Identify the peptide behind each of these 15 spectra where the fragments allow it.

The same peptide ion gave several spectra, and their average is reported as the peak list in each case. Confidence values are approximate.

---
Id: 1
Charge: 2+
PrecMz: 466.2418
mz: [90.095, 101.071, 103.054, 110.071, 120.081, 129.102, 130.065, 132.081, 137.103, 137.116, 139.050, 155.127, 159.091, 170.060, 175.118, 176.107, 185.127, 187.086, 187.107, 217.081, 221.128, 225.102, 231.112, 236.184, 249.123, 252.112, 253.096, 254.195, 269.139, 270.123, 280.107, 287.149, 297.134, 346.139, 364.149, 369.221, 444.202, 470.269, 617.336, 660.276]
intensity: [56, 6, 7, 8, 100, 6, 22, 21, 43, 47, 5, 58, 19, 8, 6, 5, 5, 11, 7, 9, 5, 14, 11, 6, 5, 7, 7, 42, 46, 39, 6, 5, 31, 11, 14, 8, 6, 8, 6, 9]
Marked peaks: 101.071 = a1, 120.081 = imm F, 137.116 = y1-H2O, 155.127 = y1, 159.091 = imm W, 217.081 = internal TD, 221.128 = internal FT-CO, 231.112 = internal FT-H2O, 236.184 = y2-H2O, 249.123 = internal FT, 254.195 = y2, 287.149 = a2, 297.134 = b2-H2O, 346.139 = internal FTD-H2O, 364.149 = internal FTD, 369.221 = y3, 444.202 = b3-H2O, 470.269 = y4, 617.336 = y5, 660.276 = b5-H2O
Plausible peptides:
1. QWFTDVK[Label:13C(6)15N(2)]: 99%
Mods: a heavy SILAC label on K7
Theoretical neutral mass: 930.4691 Da
Matched intensity: 55%
Protein match: Large ribosomal subunit protein bL21 (rplU, P0AG48)
Species: Escherichia coli
Order taken from the database: Q1-W2

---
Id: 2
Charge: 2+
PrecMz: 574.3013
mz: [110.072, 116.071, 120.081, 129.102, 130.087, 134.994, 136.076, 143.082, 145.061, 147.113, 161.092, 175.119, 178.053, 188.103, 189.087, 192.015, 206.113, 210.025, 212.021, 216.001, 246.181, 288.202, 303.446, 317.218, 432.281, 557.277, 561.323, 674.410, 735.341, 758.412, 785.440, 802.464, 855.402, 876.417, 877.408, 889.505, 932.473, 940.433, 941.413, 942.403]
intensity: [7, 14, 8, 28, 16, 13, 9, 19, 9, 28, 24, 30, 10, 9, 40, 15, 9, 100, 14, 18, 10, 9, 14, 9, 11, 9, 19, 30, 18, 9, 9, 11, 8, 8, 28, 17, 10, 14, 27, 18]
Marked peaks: 129.102 = y1-H2O, 130.087 = y1-NH3, 145.061 = b2, 147.113 = y1, 246.181 = y2, 317.218 = y3, 432.281 = y4, 561.323 = y5, 674.410 = y6, 785.440 = y7-NH3, 802.464 = y7, 889.505 = y8
Plausible peptides:
1. GSNSQLET[Methyl]AVK: 99%
Mods: methylation on T8
Theoretical neutral mass: 1146.5881 Da
Matched intensity: 28%
Order taken from the database: G1-S2

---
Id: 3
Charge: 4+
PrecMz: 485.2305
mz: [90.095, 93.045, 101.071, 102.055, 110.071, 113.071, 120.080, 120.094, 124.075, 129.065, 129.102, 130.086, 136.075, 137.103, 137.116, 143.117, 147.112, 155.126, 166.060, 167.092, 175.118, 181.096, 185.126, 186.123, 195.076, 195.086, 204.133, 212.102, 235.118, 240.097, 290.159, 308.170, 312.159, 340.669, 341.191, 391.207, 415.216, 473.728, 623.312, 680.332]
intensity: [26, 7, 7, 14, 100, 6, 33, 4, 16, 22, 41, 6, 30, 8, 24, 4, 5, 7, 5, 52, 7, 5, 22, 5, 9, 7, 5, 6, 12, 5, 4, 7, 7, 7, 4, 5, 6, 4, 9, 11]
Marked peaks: 101.071 = imm Q, 102.055 = a1, 110.071 = imm H, 120.080 = imm F, 136.075 = imm Y, 181.096 = y2++, 240.097 = b2-H2O, 308.170 = internal GLH, 473.728 = b8++
Plausible peptides:
1. EQGLHFYAAGHH[Carbamidomethyl]ATER[Carbamidomethyl]: 20%
2. EQGLHFYAAGH[Carbamidomethyl]HATER[Carbamidomethyl]: 20%
3. EQGLH[Carbamidomethyl]FYAAGHHATER[Carbamidomethyl]: 10%
Same sequence; the site is what is uncertain.

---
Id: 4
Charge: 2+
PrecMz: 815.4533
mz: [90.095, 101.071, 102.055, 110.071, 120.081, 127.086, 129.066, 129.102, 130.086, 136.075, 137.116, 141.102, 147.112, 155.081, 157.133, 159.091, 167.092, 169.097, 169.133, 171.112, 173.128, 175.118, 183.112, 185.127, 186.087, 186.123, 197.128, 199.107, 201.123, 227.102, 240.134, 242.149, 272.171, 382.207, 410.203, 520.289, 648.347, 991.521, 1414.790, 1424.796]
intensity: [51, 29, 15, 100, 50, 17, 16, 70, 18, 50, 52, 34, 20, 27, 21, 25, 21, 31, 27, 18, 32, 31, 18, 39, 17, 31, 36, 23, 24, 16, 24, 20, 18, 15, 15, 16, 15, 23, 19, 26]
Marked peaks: 102.055 = imm E, 129.102 = y1-H2O, 130.086 = y1-NH3, 147.112 = y1, 157.133 = a2, 185.127 = b2, 242.149 = b3, 410.203 = b5-NH3, 520.289 = y4, 648.347 = y6, 991.521 = y9
Plausible peptides:
1. ALGANLVLTEGAK[Carbamidomethyl]GMK: 45%
2. ALGANLVLTEGAKGM[Carbamidomethyl]K: 45%
Same sequence; the site is what is uncertain.
Protein match: Cysteine synthase A (cysK, P0ABK5)
Species: Escherichia coli

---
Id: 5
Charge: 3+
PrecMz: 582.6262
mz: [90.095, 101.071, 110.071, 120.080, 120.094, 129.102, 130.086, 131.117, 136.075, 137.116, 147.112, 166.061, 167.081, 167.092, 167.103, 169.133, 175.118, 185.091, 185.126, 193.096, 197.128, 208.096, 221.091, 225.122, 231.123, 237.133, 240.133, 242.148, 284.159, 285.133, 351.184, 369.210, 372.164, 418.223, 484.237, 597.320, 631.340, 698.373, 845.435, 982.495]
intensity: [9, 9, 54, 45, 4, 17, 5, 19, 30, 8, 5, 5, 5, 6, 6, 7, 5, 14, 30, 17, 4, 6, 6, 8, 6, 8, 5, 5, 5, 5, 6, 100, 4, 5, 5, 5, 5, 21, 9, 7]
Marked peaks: 101.071 = imm Q, 110.071 = imm H, 120.080 = imm F, 225.122 = b2-NH3, 242.148 = b2, 372.164 = internal SHF
Plausible peptides:
1. LQTM[Carbamidomethyl]VSHFTIDPSR[Carbamidomethyl]: 30%
2. LQTMVSH[Carbamidomethyl]FTIDPSR[Carbamidomethyl]: 20%
3. LQTMVSHFTID[Carbamidomethyl]PSR[Carbamidomethyl]: 10%
Same sequence; the site is what is uncertain.

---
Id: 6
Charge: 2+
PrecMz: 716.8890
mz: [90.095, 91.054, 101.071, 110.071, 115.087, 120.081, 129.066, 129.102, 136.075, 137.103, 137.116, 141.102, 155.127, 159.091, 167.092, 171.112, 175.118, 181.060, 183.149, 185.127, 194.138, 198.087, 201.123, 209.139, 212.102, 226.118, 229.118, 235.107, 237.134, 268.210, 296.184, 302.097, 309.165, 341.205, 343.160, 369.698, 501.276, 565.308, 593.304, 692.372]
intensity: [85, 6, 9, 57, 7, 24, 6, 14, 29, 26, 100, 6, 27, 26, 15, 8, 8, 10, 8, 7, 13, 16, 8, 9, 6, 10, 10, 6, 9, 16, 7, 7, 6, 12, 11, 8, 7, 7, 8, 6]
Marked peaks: 110.071 = imm H, 137.116 = y1-H2O, 155.127 = y1, 201.123 = a2, 229.118 = b2, 268.210 = y2, 343.160 = b3, 565.308 = a5, 593.304 = b5, 692.372 = b6
Plausible peptides:
1. LDNLHVAMVGDLK[Label:13C(6)15N(2)]: 99%
Mods: a heavy SILAC label on K13
Theoretical neutral mass: 1431.7635 Da
Matched intensity: 38%
Protein match: Aspartate carbamoyltransferase catalytic subunit (pyrB, P0A786)
Species: Escherichia coli
Order taken from the database: L1-D2, L4-H5, A7-D11

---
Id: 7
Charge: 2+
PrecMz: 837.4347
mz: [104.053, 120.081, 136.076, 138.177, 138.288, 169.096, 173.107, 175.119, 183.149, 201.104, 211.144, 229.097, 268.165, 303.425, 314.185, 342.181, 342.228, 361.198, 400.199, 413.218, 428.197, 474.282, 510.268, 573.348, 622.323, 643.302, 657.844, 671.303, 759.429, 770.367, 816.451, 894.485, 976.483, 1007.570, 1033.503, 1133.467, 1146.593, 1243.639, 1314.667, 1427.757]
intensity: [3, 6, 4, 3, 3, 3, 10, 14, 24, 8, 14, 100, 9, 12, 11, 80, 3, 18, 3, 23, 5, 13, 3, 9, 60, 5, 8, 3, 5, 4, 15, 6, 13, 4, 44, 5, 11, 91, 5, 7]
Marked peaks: 120.081 = imm F, 169.096 = internal AP, 175.119 = y1, 183.149 = internal PL-CO, 211.144 = internal PL, 229.097 = b2-H2O, 268.165 = internal PLG, 342.181 = b3-H2O, 361.198 = y2, 413.218 = b4-H2O, 428.197 = internal PLGC[Carbamidomethyl], 474.282 = y3, 510.268 = b5-H2O, 573.348 = y4, 622.323 = y10++, 657.844 = y11++, 671.303 = internal PLGC[Carbamidomethyl]GW, 759.429 = y5, 816.451 = y6, 976.483 = y7, 1033.503 = y8, 1146.593 = y9, 1243.639 = y10, 1314.667 = y11, 1427.757 = y12
Plausible peptides:
1. [Acetyl]-FGLAPLGC[Carbamidomethyl]GWVIWR: 99%
Mods: acetylation on the N-terminus and carbamidomethylation on C8
Theoretical neutral mass: 1672.8548 Da
Matched intensity: 87%
Order taken from the database: F1-G2

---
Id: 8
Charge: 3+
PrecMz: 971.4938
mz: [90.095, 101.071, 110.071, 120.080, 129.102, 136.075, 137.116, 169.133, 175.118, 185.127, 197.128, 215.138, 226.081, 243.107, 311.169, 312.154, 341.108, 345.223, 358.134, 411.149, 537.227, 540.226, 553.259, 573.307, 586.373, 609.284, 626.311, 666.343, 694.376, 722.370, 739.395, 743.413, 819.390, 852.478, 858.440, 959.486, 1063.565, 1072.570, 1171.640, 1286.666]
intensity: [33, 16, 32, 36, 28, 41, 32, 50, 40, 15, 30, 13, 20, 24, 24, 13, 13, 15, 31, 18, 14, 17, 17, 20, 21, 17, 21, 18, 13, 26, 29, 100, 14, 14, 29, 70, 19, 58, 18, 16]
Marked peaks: 101.071 = imm Q, 175.118 = y1, 311.169 = internal PVN, 312.154 = internal DPV, 345.223 = y3, 358.134 = internal NQD, 573.307 = y5, 743.413 = y7, 858.440 = y8, 959.486 = y9, 1072.570 = y10, 1171.640 = y11, 1286.666 = y12
Plausible peptides:
1. M[Oxidation]KDD[Carboxy]AIIILDPVNQDVITDGLNNGIR: 90%
Mods: oxidation on M1 and carboxylation on D4
Theoretical neutral mass: 2911.4597 Da
Matched intensity: 42%
Protein match: Aspartate-semialdehyde dehydrogenase (asd, P0A9Q9)
Species: Escherichia coli
Order taken from the database: M1-Q14, G20-L21, G24-I25

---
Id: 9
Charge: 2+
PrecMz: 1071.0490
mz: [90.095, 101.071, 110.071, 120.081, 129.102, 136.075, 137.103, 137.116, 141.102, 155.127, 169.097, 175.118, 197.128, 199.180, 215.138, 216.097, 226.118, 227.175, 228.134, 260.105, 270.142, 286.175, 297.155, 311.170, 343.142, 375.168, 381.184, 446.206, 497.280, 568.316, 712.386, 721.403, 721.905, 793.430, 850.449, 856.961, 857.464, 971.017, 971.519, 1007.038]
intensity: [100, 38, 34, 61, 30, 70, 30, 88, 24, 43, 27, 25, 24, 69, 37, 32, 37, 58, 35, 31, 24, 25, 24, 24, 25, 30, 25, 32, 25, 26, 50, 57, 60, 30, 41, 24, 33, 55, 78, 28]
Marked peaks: 101.071 = imm Q, 129.102 = y1-H2O, 260.105 = b2
Plausible peptides:
1. VC[Carbamidomethyl]T[Carbamidomethyl]LALALEDVGPQAVQD[Carbamidomethyl]K: 20%
2. VC[Carbamidomethyl]T[Carbamidomethyl]LALALE[Carbamidomethyl]DVGPQAVQDK: 20%
3. VC[Carbamidomethyl]T[Carbamidomethyl]LALALED[Carbamidomethyl]VGPQAVQDK: 15%
4. LPEMPKPQQLDTEM[Oxidation]AQLR: 5%

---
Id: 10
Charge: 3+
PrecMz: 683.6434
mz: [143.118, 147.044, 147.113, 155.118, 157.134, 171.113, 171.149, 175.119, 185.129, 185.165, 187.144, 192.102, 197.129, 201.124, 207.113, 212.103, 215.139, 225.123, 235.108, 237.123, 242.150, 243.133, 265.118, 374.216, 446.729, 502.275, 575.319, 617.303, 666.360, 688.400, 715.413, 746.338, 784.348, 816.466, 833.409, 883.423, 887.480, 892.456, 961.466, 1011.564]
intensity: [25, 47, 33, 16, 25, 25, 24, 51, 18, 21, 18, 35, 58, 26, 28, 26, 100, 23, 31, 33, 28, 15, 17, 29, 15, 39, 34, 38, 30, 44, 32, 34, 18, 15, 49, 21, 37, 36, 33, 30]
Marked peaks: 175.119 = y1, 374.216 = y3, 502.275 = y4, 617.303 = y5, 746.338 = y6
Plausible peptides:
1. [Propionyl]-EIGNGFSELNDAEDQAQR: 90%
Mods: propionylation on the N-terminus
Theoretical neutral mass: 2047.9083 Da
Matched intensity: 15%
Protein match: Lysine--tRNA ligase (lysS, P0A8N3)
Species: Escherichia coli
Order taken from the database: E1-A12, A16-Q17

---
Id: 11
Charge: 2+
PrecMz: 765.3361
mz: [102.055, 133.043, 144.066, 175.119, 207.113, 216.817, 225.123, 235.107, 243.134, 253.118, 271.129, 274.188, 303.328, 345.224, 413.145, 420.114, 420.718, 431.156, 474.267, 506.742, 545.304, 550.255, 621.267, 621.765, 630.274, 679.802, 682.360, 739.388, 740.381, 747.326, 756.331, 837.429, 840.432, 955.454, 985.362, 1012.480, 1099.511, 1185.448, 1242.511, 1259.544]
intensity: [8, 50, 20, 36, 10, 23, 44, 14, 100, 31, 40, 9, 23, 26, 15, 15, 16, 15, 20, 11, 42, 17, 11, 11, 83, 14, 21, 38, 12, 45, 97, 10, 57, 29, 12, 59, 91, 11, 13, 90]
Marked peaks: 102.055 = imm E, 133.043 = imm C(cam), 144.066 = a1, 175.119 = y1, 243.134 = a2, 253.118 = b2-H2O, 271.129 = b2, 274.188 = y2, 345.224 = y3, 413.145 = b3-H2O, 420.114 = internal C[Carbamidomethyl]SGD, 420.718 = y8++, 431.156 = b3, 474.267 = y4, 506.742 = y10++, 545.304 = y5, 550.255 = y11++, 621.267 = y12-H2O++, 621.765 = y12-NH3++, 630.274 = y12++, 679.802 = y13++, 682.360 = y6, 739.388 = y7, 740.381 = y7 isotope, 756.331 = precursor-H2O++, 840.432 = y8, 955.454 = y9, 985.362 = b9, 1012.480 = y10, 1099.511 = y11, 1185.448 = b11, 1242.511 = y12-NH3, 1259.544 = y12
Plausible peptides:
1. [Acetyl]-EVC[Carbamidomethyl]SGDTGHAEAVR: 99%
Mods: acetylation on the N-terminus and carbamidomethylation on C3
Theoretical neutral mass: 1528.6576 Da
Matched intensity: 87%
Protein match: Peptide methionine sulfoxide reductase MsrA (msrA, P0A744)
Species: Escherichia coli
Order taken from the database: none

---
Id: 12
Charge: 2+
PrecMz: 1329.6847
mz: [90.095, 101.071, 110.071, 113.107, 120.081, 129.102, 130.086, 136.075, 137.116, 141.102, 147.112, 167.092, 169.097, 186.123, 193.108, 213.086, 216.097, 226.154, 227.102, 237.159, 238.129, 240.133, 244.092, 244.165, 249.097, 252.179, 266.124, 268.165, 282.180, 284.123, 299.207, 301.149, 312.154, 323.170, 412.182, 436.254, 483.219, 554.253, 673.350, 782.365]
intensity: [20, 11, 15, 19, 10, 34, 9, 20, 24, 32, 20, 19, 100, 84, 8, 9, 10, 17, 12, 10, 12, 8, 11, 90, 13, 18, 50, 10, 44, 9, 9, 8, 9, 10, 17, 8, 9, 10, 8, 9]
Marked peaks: 101.071 = imm Q, 129.102 = y1-H2O, 130.086 = y1-NH3, 136.075 = imm Y, 147.112 = y1, 226.154 = y2-H2O, 244.165 = y2, 268.165 = b3-H2O, 673.350 = y6
Plausible peptides:
1. ATLK[Carboxymethyl]PEGQAALDQLYSQLSNLDPK: 60%

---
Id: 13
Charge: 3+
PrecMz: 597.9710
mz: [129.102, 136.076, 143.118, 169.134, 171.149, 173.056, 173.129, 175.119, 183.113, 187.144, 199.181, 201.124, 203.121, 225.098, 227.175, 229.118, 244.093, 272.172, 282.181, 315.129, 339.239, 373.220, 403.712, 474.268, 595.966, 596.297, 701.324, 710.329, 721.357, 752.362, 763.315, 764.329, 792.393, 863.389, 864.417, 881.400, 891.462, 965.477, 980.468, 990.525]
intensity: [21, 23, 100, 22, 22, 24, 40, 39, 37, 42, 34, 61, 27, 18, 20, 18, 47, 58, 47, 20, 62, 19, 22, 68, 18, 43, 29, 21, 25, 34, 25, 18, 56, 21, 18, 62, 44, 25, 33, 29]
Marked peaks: 136.076 = imm Y, 175.119 = y1, 244.093 = b3, 474.268 = y4, 752.362 = y6, 863.389 = y7-H2O, 881.400 = y7
Plausible peptides:
1. ADGLEIRREYDELGR: 90%
Mods: none
Theoretical neutral mass: 1790.8911 Da
Matched intensity: 21%
Order taken from the database: A1-G3, L4-R8, Y10-D11, E12-G14

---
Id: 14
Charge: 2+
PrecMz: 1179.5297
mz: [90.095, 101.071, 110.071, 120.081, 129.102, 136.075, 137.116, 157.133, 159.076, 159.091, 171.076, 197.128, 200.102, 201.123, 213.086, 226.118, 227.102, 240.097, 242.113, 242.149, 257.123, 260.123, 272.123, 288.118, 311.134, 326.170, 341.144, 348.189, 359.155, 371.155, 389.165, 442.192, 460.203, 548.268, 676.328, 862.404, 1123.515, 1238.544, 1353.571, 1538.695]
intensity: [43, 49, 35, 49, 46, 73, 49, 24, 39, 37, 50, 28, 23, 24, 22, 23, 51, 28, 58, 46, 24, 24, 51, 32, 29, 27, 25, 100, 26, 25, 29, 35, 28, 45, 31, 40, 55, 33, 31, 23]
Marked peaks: 101.071 = imm Q, 120.081 = imm F, 136.075 = imm Y, 159.076 = y1-NH3, 159.091 = imm W, 171.076 = b2-H2O, 242.113 = b3-H2O, 260.123 = b3, 272.123 = internal AEA, 288.118 = internal SAE, 359.155 = internal SAEA, 371.155 = b4-H2O, 389.165 = b4, 442.192 = b5-H2O, 460.203 = b5
Plausible peptides:
1. TSAEALQQAIDDNFWQ[Deamidated]AEYR[Deamidated]: 15%
2. TSAEALQQAIDDN[Deamidated]FWQAEYR[Deamidated]: 5%
3. TSAEALQ[Deamidated]Q[Deamidated]AIDDNFWQAEYR: 5%
4. TSAEALQQ[Deamidated]AIDDNFWQAEYR[Deamidated]: 5%
Same sequence; the site is what is uncertain.

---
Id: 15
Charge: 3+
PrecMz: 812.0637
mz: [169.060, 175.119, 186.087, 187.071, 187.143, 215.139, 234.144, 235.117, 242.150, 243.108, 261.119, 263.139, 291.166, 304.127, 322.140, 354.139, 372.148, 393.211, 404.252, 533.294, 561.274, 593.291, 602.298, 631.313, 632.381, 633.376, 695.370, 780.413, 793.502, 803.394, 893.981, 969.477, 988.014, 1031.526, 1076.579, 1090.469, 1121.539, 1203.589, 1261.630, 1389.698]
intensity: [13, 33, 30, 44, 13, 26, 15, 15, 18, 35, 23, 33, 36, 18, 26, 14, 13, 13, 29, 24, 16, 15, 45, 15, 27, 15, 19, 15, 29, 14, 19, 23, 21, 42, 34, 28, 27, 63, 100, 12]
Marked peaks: 169.060 = b2-H2O, 187.071 = b2, 234.144 = y2, 291.166 = y3, 404.252 = y4, 533.294 = y5, 631.313 = y12++, 695.370 = y13++, 780.413 = y15++, 893.981 = y17++, 988.014 = y19++, 1031.526 = y20++, 1261.630 = y12, 1389.698 = y13
Plausible peptides:
1. ADGQ[Deamidated]SGMNLGLKPSTNDTIEIGSK: 90%
Mods: deamidation on Q4
Theoretical neutral mass: 2433.1693 Da
Matched intensity: 39%
Protein match: Pyrroloquinoline quinone transporter (pqqU, P76115)
Species: Escherichia coli
Order taken from the database: A1-D2, G3-Q4, G6-M7, N8-L9, G10-L11, P13-I19, S23-K24

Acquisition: The analysed material came from Escherichia coli. MS2 fragmentation method: HCD.